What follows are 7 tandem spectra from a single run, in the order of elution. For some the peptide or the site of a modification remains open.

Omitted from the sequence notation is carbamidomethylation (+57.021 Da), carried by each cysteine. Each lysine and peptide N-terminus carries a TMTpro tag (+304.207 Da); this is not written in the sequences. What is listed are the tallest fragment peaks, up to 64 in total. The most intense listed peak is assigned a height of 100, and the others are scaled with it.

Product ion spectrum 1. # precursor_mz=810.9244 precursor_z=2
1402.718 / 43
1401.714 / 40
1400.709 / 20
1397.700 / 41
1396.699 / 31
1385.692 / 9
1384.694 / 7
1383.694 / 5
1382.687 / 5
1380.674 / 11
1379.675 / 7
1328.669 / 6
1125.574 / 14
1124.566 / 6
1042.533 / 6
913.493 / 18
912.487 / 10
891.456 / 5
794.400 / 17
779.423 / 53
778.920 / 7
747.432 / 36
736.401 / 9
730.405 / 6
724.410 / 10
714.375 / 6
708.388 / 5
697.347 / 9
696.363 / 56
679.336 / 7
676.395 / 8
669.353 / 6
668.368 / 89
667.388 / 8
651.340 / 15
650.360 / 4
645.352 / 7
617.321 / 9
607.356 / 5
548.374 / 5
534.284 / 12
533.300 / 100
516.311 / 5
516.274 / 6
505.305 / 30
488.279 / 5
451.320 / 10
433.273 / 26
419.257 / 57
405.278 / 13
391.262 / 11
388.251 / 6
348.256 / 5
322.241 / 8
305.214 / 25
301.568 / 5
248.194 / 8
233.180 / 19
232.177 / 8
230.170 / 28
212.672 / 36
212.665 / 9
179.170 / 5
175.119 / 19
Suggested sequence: QM(ox)ETSGPPAGGLR, probability 0.90
Chemical formula: C61[13C]7H114N18[15N]2O23S
Share of listed intensity explained: 13%
Protein match: Small VCP/p97-interacting protein (Svip, P0C0A9)
Peak annotations:
1402.718 / 43 none
1401.714 / 40 none
1400.709 / 20 none
1397.700 / 41 none
1396.699 / 31 none
1385.692 / 9 none
1384.694 / 7 none
1383.694 / 5 none
1382.687 / 5 none
1380.674 / 11 none
1379.675 / 7 none
1328.669 / 6 none
1125.574 / 14 none
1124.566 / 6 y12-CH4SO
1042.533 / 6 none
913.493 / 18 none
912.487 / 10 y10
891.456 / 5 none
794.400 / 17 none
779.423 / 53 none
778.920 / 7 precursor-CH4SO++
747.432 / 36 none
736.401 / 9 none
730.405 / 6 none
724.410 / 10 y8
714.375 / 6 none
708.388 / 5 none
697.347 / 9 none
696.363 / 56 none
679.336 / 7 none
676.395 / 8 none
669.353 / 6 none
668.368 / 89 none
667.388 / 8 y7
651.340 / 15 none
650.360 / 4 y7-NH3
645.352 / 7 b3-CH4SO
617.321 / 9 none
607.356 / 5 none
548.374 / 5 none
534.284 / 12 none
533.300 / 100 none
516.311 / 5 b2-CH4SO
516.274 / 6 none
505.305 / 30 none
488.279 / 5 none
451.320 / 10 none
433.273 / 26 b1
419.257 / 57 none
405.278 / 13 a1
391.262 / 11 none
388.251 / 6 none
348.256 / 5 none
322.241 / 8 none
305.214 / 25 intact tag
301.568 / 5 none
248.194 / 8 none
233.180 / 19 none
232.177 / 8 none
230.170 / 28 none
212.672 / 36 none
212.665 / 9 none
179.170 / 5 none
175.119 / 19 y1

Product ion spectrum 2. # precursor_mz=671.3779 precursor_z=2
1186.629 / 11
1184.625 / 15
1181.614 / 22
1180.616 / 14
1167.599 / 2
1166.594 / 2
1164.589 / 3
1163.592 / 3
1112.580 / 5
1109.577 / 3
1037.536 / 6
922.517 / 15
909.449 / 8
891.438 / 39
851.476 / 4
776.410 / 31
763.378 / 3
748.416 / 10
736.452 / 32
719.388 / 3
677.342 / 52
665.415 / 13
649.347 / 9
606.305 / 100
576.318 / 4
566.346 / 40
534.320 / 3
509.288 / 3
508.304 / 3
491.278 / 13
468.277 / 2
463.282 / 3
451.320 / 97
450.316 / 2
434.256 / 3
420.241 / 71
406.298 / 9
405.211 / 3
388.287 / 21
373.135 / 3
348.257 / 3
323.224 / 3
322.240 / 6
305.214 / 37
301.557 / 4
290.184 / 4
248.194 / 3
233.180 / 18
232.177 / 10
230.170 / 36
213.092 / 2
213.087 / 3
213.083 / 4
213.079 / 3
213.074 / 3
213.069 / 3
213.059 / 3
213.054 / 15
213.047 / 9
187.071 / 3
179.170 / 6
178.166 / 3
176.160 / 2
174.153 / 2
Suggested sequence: DADAVDK, probability 0.99
Chemical formula: C45[13C]14H98N10[15N]4O20
Share of listed intensity explained: 65%
Protein match: Protein S100-A1 (S100a1, P35467)
Peak annotations:
1186.629 / 11 none
1184.625 / 15 none
1181.614 / 22 none
1180.616 / 14 none
1167.599 / 2 none
1166.594 / 2 none
1164.589 / 3 none
1163.592 / 3 none
1112.580 / 5 none
1109.577 / 3 none
1037.536 / 6 none
922.517 / 15 y6
909.449 / 8 none
891.438 / 39 b6
851.476 / 4 y5
776.410 / 31 b5
763.378 / 3 none
748.416 / 10 a5
736.452 / 32 y4
719.388 / 3 none
677.342 / 52 b4
665.415 / 13 y3
649.347 / 9 a4
606.305 / 100 b3
576.318 / 4 none
566.346 / 40 y2
534.320 / 3 none
509.288 / 3 none
508.304 / 3 none
491.278 / 13 b2
468.277 / 2 none
463.282 / 3 a2
451.320 / 97 y1
450.316 / 2 none
434.256 / 3 none
420.241 / 71 b1
406.298 / 9 none
405.211 / 3 none
388.287 / 21 none
373.135 / 3 none
348.257 / 3 none
323.224 / 3 none
322.240 / 6 none
305.214 / 37 intact tag
301.557 / 4 none
290.184 / 4 none
248.194 / 3 none
233.180 / 18 none
232.177 / 10 none
230.170 / 36 none
213.092 / 2 none
213.087 / 3 none
213.083 / 4 none
213.079 / 3 none
213.074 / 3 none
213.069 / 3 none
213.059 / 3 none
213.054 / 15 none
213.047 / 9 none
187.071 / 3 AD internal
179.170 / 6 none
178.166 / 3 none
176.160 / 2 none
174.153 / 2 none

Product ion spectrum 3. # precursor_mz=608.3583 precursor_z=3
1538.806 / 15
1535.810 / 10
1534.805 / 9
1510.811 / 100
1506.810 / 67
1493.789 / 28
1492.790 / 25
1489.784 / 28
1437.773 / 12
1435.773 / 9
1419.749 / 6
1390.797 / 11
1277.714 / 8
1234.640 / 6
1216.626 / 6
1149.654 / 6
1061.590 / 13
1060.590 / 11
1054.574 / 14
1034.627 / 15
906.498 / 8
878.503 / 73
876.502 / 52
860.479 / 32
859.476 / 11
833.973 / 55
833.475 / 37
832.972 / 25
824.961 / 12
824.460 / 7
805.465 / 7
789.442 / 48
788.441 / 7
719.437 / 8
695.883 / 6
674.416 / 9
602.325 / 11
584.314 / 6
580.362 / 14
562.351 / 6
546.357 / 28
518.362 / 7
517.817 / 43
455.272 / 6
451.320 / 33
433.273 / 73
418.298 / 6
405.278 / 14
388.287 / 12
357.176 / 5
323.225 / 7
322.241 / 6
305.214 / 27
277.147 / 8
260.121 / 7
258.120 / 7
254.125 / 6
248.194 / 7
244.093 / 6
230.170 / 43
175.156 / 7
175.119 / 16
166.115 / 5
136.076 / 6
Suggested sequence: QIQDAINREK, probability 0.99
Chemical formula: C66[13C]14H137N19[15N]4O24
Share of listed intensity explained: 35%
Protein match: ATP synthase peripheral stalk subunit b, mitochondrial (Atp5pb, P19511)
Peak annotations:
1538.806 / 15 none
1535.810 / 10 none
1534.805 / 9 none
1510.811 / 100 none
1506.810 / 67 none
1493.789 / 28 none
1492.790 / 25 none
1489.784 / 28 none
1437.773 / 12 none
1435.773 / 9 none
1419.749 / 6 none
1390.797 / 11 y9
1277.714 / 8 y8
1234.640 / 6 none
1216.626 / 6 none
1149.654 / 6 y7
1061.590 / 13 none
1060.590 / 11 none
1054.574 / 14 none
1034.627 / 15 y6
906.498 / 8 none
878.503 / 73 none
876.502 / 52 none
860.479 / 32 b5
859.476 / 11 none
833.973 / 55 none
833.475 / 37 y4-NH3
832.972 / 25 none
824.961 / 12 none
824.460 / 7 none
805.465 / 7 none
789.442 / 48 b4
788.441 / 7 none
719.437 / 8 y3-NH3
695.883 / 6 none
674.416 / 9 b3
602.325 / 11 none
584.314 / 6 none
580.362 / 14 y2
562.351 / 6 y2-H2O
546.357 / 28 b2
518.362 / 7 a2
517.817 / 43 y6++
455.272 / 6 AINR internal
451.320 / 33 y1
433.273 / 73 b1
418.298 / 6 none
405.278 / 14 a1
388.287 / 12 none
357.176 / 5 IQD internal
323.225 / 7 none
322.241 / 6 none
305.214 / 27 intact tag
277.147 / 8 none
260.121 / 7 none
258.120 / 7 none
254.125 / 6 none
248.194 / 7 none
244.093 / 6 none
230.170 / 43 none
175.156 / 7 none
175.119 / 16 none
166.115 / 5 none
136.076 / 6 none

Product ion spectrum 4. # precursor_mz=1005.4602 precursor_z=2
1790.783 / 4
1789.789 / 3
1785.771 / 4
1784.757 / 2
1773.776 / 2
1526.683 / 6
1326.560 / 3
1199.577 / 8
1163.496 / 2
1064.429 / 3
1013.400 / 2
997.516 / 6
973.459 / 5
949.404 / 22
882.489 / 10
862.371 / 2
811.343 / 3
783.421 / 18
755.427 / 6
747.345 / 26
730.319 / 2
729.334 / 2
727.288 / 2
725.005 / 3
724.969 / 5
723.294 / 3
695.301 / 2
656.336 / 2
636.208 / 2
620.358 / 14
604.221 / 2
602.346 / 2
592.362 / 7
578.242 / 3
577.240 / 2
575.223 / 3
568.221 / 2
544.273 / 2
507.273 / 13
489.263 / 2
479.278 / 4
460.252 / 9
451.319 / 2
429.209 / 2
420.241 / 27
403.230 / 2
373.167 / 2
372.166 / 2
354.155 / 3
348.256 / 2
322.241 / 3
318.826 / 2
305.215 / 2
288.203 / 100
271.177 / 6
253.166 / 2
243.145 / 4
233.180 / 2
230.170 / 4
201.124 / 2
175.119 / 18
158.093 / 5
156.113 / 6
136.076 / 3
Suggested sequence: DSLYVDSDCTM(ox)DIR, probability 0.99
Chemical formula: C76[13C]7H133N19[15N]2O32S2
Share of listed intensity explained: 78%
Protein match: Profilin-2 (Pfn2, Q9EPC6)
Peak annotations:
1790.783 / 4 none
1789.789 / 3 none
1785.771 / 4 none
1784.757 / 2 none
1773.776 / 2 none
1526.683 / 6 y13-CH4SO
1326.560 / 3 y11-CH4SO
1199.577 / 8 b8
1163.496 / 2 y10-CH4SO
1064.429 / 3 y9-CH4SO
1013.400 / 2 y8
997.516 / 6 b6
973.459 / 5 precursor-CH4SO++
949.404 / 22 y8-CH4SO
882.489 / 10 b5
862.371 / 2 y7-CH4SO
811.343 / 3 y6
783.421 / 18 b4
755.427 / 6 a4
747.345 / 26 y6-CH4SO
730.319 / 2 none
729.334 / 2 none
727.288 / 2 none
725.005 / 3 none
724.969 / 5 none
723.294 / 3 none
695.301 / 2 none
656.336 / 2 none
636.208 / 2 none
620.358 / 14 b3
604.221 / 2 none
602.346 / 2 b3-H2O
592.362 / 7 a3
578.242 / 3 none
577.240 / 2 none
575.223 / 3 none
568.221 / 2 none
544.273 / 2 none
507.273 / 13 b2
489.263 / 2 b2-H2O
479.278 / 4 a2
460.252 / 9 none
451.319 / 2 none
429.209 / 2 none
420.241 / 27 b1
403.230 / 2 y3
373.167 / 2 none
372.166 / 2 none
354.155 / 3 none
348.256 / 2 none
322.241 / 3 none
318.826 / 2 none
305.215 / 2 intact tag
288.203 / 100 y2
271.177 / 6 y2-NH3
253.166 / 2 none
243.145 / 4 none
233.180 / 2 none
230.170 / 4 none
201.124 / 2 SL internal
175.119 / 18 y1
158.093 / 5 y1-NH3
156.113 / 6 none
136.076 / 3 Imm-Y

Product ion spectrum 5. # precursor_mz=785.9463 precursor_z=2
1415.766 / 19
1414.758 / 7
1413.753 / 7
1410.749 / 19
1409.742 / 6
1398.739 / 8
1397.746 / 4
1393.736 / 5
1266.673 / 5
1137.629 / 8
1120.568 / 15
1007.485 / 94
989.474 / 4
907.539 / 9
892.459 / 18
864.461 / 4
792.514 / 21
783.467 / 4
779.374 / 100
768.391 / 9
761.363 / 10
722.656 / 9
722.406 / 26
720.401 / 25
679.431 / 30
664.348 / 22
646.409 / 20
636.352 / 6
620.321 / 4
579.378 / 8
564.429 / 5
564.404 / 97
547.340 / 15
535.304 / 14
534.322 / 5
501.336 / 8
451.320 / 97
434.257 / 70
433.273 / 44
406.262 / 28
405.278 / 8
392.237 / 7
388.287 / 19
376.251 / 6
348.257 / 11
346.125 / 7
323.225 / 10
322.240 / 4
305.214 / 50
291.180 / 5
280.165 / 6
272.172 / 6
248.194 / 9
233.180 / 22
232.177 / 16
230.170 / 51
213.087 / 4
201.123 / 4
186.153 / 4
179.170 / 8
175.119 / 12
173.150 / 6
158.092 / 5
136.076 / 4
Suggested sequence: ETEDIDLK, probability 0.95
Chemical formula: C56[13C]14H117N11[15N]4O24
Share of listed intensity explained: 59%
Protein match: Disks large homolog 5 (Dlg5, A0A8I6GLX4)
Peak annotations:
1415.766 / 19 none
1414.758 / 7 none
1413.753 / 7 none
1410.749 / 19 none
1409.742 / 6 none
1398.739 / 8 none
1397.746 / 4 none
1393.736 / 5 none
1266.673 / 5 none
1137.629 / 8 y7
1120.568 / 15 b7
1007.485 / 94 b6
989.474 / 4 b6-H2O
907.539 / 9 y5
892.459 / 18 b5
864.461 / 4 a5
792.514 / 21 y4
783.467 / 4 none
779.374 / 100 b4
768.391 / 9 none
761.363 / 10 b4-H2O
722.656 / 9 none
722.406 / 26 none
720.401 / 25 none
679.431 / 30 y3
664.348 / 22 b3
646.409 / 20 none
636.352 / 6 a3
620.321 / 4 none
579.378 / 8 none
564.429 / 5 none
564.404 / 97 y2
547.340 / 15 none
535.304 / 14 b2
534.322 / 5 none
501.336 / 8 none
451.320 / 97 y1
434.257 / 70 b1
433.273 / 44 none
406.262 / 28 a1
405.278 / 8 none
392.237 / 7 none
388.287 / 19 none
376.251 / 6 none
348.257 / 11 none
346.125 / 7 TED internal
323.225 / 10 none
322.240 / 4 none
305.214 / 50 intact tag
291.180 / 5 none
280.165 / 6 none
272.172 / 6 none
248.194 / 9 none
233.180 / 22 none
232.177 / 16 none
230.170 / 51 none
213.087 / 4 none
201.123 / 4 none
186.153 / 4 none
179.170 / 8 none
175.119 / 12 none
173.150 / 6 none
158.092 / 5 none
136.076 / 4 none

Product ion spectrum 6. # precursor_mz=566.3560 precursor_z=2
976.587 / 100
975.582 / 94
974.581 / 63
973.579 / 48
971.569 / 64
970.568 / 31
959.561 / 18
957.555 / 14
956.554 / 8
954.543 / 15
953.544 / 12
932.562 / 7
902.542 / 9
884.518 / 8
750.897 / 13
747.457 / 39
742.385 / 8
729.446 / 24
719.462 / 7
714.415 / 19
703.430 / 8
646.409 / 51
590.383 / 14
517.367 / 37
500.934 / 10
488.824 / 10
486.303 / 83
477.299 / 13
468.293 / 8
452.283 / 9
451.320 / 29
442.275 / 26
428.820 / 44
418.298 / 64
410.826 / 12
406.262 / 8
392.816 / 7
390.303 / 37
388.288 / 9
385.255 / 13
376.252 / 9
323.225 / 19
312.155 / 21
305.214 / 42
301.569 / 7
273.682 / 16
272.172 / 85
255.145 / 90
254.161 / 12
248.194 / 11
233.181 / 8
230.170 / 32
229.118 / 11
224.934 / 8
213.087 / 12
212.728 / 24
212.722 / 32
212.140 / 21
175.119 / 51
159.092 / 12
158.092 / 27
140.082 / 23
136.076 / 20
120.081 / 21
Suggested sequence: LVETIPR, probability 0.45; LVETLPR, probability 0.45
Peak annotations, taking the likeliest candidate:
976.587 / 100 none
975.582 / 94 none
974.581 / 63 none
973.579 / 48 none
971.569 / 64 none
970.568 / 31 none
959.561 / 18 none
957.555 / 14 none
956.554 / 8 none
954.543 / 15 none
953.544 / 12 none
932.562 / 7 none
902.542 / 9 none
884.518 / 8 none
750.897 / 13 none
747.457 / 39 b4
742.385 / 8 none
729.446 / 24 b4-H2O
719.462 / 7 a4
714.415 / 19 y6
703.430 / 8 none
646.409 / 51 b3
590.383 / 14 none
517.367 / 37 b2
500.934 / 10 none
488.824 / 10 none
486.303 / 83 y4
477.299 / 13 none
468.293 / 8 y4-H2O
452.283 / 9 none
451.320 / 29 none
442.275 / 26 none
428.820 / 44 none
418.298 / 64 b1
410.826 / 12 none
406.262 / 8 none
392.816 / 7 none
390.303 / 37 a1
388.288 / 9 none
385.255 / 13 y3
376.252 / 9 none
323.225 / 19 none
312.155 / 21 none
305.214 / 42 intact tag
301.569 / 7 none
273.682 / 16 none
272.172 / 85 y2
255.145 / 90 y2-NH3
254.161 / 12 y2-H2O
248.194 / 11 none
233.181 / 8 none
230.170 / 32 none
229.118 / 11 none
224.934 / 8 none
213.087 / 12 none
212.728 / 24 none
212.722 / 32 none
212.140 / 21 none
175.119 / 51 y1
159.092 / 12 none
158.092 / 27 y1-NH3
140.082 / 23 none
136.076 / 20 none
120.081 / 21 none

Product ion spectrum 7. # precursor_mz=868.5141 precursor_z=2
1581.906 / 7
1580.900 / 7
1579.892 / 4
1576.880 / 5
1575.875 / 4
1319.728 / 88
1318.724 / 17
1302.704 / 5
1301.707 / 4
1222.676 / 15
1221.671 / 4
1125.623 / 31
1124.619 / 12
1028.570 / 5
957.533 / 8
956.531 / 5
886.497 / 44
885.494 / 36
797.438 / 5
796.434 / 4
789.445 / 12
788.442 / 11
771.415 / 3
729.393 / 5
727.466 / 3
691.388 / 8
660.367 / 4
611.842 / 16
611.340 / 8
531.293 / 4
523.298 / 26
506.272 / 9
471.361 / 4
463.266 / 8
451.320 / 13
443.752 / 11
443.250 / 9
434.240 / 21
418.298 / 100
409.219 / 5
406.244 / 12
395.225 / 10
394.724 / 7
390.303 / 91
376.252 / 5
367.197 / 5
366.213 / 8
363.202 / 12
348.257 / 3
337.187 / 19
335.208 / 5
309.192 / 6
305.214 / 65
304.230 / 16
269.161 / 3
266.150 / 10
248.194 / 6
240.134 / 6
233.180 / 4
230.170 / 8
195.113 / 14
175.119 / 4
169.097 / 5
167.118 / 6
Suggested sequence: LPPPAAPPPAPPPGR, probability 0.99
Chemical formula: C76[13C]7H131N19[15N]2O19
Share of listed intensity explained: 56%
Protein match: FMR1 autosomal homolog 2 (Fxr2, A0A8J8YNR6)
Peak annotations:
1581.906 / 7 none
1580.900 / 7 none
1579.892 / 4 none
1576.880 / 5 none
1575.875 / 4 none
1319.728 / 88 none
1318.724 / 17 y14
1302.704 / 5 y14-NH3 isotope
1301.707 / 4 y14-NH3
1222.676 / 15 none
1221.671 / 4 y13
1125.623 / 31 none
1124.619 / 12 y12
1028.570 / 5 none
957.533 / 8 none
956.531 / 5 y10
886.497 / 44 none
885.494 / 36 y9
797.438 / 5 none
796.434 / 4 none
789.445 / 12 y8 isotope
788.442 / 11 y8
771.415 / 3 y8-NH3
729.393 / 5 none
727.466 / 3 none
691.388 / 8 y7
660.367 / 4 none
611.842 / 16 none
611.340 / 8 y13++
531.293 / 4 PPPAAP internal
523.298 / 26 y5
506.272 / 9 y5-NH3
471.361 / 4 none
463.266 / 8 none
451.320 / 13 none
443.752 / 11 none
443.250 / 9 y9++
434.240 / 21 PPPAA internal
418.298 / 100 b1
409.219 / 5 y4-NH3
406.244 / 12 none
395.225 / 10 none
394.724 / 7 y8++
390.303 / 91 a1
376.252 / 5 none
367.197 / 5 none
366.213 / 8 none
363.202 / 12 PPPA internal
348.257 / 3 none
337.187 / 19 PPAA internal
335.208 / 5 none
309.192 / 6 none
305.214 / 65 intact tag
304.230 / 16 none
269.161 / 3 none
266.150 / 10 PPA internal
248.194 / 6 none
240.134 / 6 PAA internal
233.180 / 4 none
230.170 / 8 none
195.113 / 14 none
175.119 / 4 y1
169.097 / 5 none
167.118 / 6 none

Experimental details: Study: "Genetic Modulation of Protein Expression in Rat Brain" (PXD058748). Sample species: Rattus norvegicus. enzyme=trypsin. Measured on Orbitrap Fusion (HCD).